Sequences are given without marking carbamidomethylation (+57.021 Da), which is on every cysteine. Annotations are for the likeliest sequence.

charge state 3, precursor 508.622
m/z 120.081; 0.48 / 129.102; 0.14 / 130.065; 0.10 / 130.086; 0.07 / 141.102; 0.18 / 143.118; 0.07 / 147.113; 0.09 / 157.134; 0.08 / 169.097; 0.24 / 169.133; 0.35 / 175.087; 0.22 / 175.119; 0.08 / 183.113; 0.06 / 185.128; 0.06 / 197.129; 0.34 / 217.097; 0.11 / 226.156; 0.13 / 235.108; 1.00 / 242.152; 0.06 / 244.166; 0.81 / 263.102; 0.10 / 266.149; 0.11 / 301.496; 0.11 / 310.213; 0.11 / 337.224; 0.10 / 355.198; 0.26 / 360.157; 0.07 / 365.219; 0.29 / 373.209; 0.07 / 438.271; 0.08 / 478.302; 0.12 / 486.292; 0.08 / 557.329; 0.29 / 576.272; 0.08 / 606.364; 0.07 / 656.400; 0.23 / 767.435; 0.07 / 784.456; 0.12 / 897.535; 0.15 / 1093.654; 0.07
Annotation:
147.113  y1 +K
244.166  y2 +P
373.209  y3 +E
486.292  y4 +I
557.329  y5 +A
656.400  y6 +V
784.456  y7 +Q
897.535  y8 +I
1093.654  y10 +PV
263.102  b2 +DF
360.157  b3 +P
129.102  y1-H2O
130.086  y1-NH3
226.156  y2-H2O
355.198  y3-H2O
767.435  y7-NH3
235.108  a2
141.102  internal PA-CO
157.134  internal AI-CO
169.097  internal PA
169.133  internal PV-CO
185.128  internal AI
197.129  internal PV
242.152  internal IQ
266.149  internal PAP
310.213  internal PVI
365.219  internal PAPV
438.271  internal PVIQ
478.302  internal PAPVI
606.364  internal PAPVIQ
120.081  Imm-F
Shortlist: {"DFPAPVIQVAIEPK": 0.99}
Modifications: none
Formula: C72H114N16O20
Theoretical neutral mass: 1522.8395 Da
Bond coverage: 11 of 13
Protein's organism: Streptomyces peucetius
Precursor neutral mass: 1522.844 Da
Specificity: one end was not made by the enzyme
Residues whose order the peaks leave open: D1-F2, P5-V6

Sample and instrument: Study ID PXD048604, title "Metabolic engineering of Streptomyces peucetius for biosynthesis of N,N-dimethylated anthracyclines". The sample material stems from Streptomyces peucetius subsp. caesius. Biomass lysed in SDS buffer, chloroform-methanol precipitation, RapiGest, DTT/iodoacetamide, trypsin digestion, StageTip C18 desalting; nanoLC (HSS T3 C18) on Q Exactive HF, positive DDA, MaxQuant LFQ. Cleavage enzyme: trypsin. Fragmentation was carried out by HCD, with Q Exactive HF as the instrument.